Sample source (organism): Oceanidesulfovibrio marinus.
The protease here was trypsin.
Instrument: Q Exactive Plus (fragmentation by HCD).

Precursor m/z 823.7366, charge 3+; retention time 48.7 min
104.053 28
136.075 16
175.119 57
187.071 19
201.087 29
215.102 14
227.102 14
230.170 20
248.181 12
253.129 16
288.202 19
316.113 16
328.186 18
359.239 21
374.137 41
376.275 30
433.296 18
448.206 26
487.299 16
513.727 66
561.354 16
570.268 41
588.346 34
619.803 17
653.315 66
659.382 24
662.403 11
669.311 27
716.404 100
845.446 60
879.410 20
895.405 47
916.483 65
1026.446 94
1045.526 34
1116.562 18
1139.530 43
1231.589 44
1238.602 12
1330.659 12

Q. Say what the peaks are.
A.
y1: 175.119
y2: 288.202
y3: 359.239
y4: 487.299
y5: 588.346
y6: 659.382
y7: 716.404
y8: 845.446
y9: 916.483
y10: 1045.526
y11: 1116.562
y12: 1231.589
y13: 1330.659
b3: 669.311
b5: 895.405
b6: 1026.446
b7: 1139.530
b8: 1238.602
int DA: 187.071
int AE: 201.087
int VD: 215.102
int PE: 227.102
int DAE: 316.113
int IVD: 328.186
imm M: 104.053
imm Y: 136.075
whole tag: 230.170

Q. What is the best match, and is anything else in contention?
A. (tmt)-EM(ox)YPEMIVDAEAEGATQALR 95%

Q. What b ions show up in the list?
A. b3, b5, b6, b7 and b8.